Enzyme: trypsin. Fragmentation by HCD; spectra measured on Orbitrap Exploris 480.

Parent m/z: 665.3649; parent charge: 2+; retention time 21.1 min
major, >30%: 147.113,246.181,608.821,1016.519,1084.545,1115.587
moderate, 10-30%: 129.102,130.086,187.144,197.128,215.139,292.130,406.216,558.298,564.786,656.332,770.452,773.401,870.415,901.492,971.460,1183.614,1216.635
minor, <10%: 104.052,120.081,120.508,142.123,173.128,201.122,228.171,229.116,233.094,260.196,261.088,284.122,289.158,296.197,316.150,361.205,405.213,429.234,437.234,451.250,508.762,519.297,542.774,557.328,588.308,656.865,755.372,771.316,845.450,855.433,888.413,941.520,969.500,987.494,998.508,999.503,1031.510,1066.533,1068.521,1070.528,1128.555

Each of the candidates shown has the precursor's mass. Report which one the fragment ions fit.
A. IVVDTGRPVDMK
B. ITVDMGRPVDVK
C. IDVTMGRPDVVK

B fits best.

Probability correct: 0.99
Annotated peaks: 104.05 M immonium | 129.10 y1-H2O | 130.09 y1-NH3 | 147.11 y1 | 173.13 internal-TV-CO | 187.14 a2 | 197.13 b2-H2O | 201.12 internal-TV | 215.14 b2 | 228.17 y2-H2O | 246.18 y2 | 296.20 b3-H2O | 316.15 internal-TVD | 361.21 y3 | 429.23 b4 | 451.25 y8^2+ | 508.76 y9^2+ | 542.77 b10^2+ | 557.33 y5 | 558.30 y10^2+ | 608.82 y11^2+ | 770.45 y7 | 773.40 b7 | 901.49 y8 | 998.51 y9-H2O | 999.50 y9-H2O 13C | 1016.52 y9 | 1066.53 b10-H2O | 1084.55 b10 | 1115.59 y10 | 1183.61 b11 | 1216.64 y11